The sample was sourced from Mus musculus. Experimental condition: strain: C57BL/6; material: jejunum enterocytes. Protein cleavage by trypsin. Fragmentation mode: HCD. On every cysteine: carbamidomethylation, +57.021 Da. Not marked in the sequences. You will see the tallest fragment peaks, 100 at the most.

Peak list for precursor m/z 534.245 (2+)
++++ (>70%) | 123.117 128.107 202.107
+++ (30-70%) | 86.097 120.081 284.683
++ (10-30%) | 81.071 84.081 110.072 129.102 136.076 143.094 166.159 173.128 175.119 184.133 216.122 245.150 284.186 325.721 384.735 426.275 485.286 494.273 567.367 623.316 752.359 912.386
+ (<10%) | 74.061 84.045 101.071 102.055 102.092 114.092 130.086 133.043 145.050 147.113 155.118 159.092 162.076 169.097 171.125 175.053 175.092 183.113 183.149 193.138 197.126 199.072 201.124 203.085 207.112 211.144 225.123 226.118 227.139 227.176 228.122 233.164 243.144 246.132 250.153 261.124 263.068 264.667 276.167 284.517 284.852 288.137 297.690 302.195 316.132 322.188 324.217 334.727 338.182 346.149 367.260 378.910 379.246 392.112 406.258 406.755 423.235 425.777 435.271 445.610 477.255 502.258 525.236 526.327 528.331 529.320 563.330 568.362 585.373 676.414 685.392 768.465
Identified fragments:
175.119 y1 +R
276.167 y2 +T
423.235 y3 +F
494.273 y4 +A
623.316 y5 +E
752.359 y6 +E
912.386 y7 +C
316.132 b2 +[Acetyl]-IC
128.107 a1
288.137 a2
525.236 p-H2O(2+)
74.061 T immonium
84.045 E-H2O immonium
86.097 L/I immonium
102.055 E immonium
120.081 F immonium
133.043 C(cam) immonium
Candidate: [Acetyl]-ICEEAFTR, moderate, 75%
Measured neutral mass: 1066.475 Da